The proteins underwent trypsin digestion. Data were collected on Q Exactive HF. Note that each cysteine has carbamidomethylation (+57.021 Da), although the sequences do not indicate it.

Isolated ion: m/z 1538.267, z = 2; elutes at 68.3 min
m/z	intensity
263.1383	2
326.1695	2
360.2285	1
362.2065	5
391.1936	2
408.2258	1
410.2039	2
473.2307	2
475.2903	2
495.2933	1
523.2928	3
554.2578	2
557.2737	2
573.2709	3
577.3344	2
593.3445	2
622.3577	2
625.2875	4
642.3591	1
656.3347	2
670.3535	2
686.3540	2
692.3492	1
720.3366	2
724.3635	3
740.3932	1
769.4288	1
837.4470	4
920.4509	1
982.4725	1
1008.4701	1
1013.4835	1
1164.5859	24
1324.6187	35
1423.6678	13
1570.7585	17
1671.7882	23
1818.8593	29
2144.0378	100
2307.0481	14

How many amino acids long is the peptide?
25 amino acid residues.

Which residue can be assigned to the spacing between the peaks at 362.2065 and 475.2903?
The gap equals 113.0838 and corresponds to leucine or isoleucine (L/I), which has a residue mass of 113.0841.

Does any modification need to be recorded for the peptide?
No, nothing to report.

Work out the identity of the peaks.
391.1936 = y3 +SER | 554.2578 = y4 +Y | 625.2875 = y5 +A | 724.3635 = y6 +V | 837.4470 = y7 +I | 1164.5859 = y10 +PTE | 1324.6187 = y11 +C | 1423.6678 = y12 +V | 1570.7585 = y13 +F | 1671.7882 = y14 +T | 1818.8593 = y15 +F | 2144.0378 = y18 +PLD | 263.1383 = b2 +YV | 362.2065 = b3 +V | 475.2903 = b4 +L | 622.3577 = b5 +F | 769.4288 = b6 +F | 326.1695 = int PLD | 360.2285 = int VLF | 408.2258 = int LFF

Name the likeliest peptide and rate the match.
YVVLFFYPLDFTFVCPTEIVAYSER (secure)

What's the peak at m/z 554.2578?
m/z 554.2578 is assigned as y4, that is, the last 4 residues (YSER), charge 1+.

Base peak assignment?
m/z 2144.0378, ion y18, the last 18 residues (PLDFTFVCPTEIVAYSER), charge 1+.